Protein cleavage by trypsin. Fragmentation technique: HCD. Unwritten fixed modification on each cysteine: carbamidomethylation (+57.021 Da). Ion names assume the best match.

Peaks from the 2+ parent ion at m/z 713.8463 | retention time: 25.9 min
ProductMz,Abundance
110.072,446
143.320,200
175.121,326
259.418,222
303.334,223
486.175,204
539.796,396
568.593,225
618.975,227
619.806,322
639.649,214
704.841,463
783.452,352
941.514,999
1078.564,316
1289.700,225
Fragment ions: 941.514 is y9, 704.841 is p-H2O^2, 110.072 is immonium H, 539.796 is y10^2, 783.452 is y7, 175.121 is y1, 619.806 is y11^2, 1078.564 is y10, 486.175 is b4
Call: STCHGTGTTVHIR (prob. 0.90)
Modified residues: only the fixed ones | Chemical formula: C57H95N21O20S | Explained intensity: 71% | Measured neutral mass: 1425.678 Da | Specificity: one end was not made by the enzyme | Residues the ladder does not order: S1-T2, G5-T6, G7-I12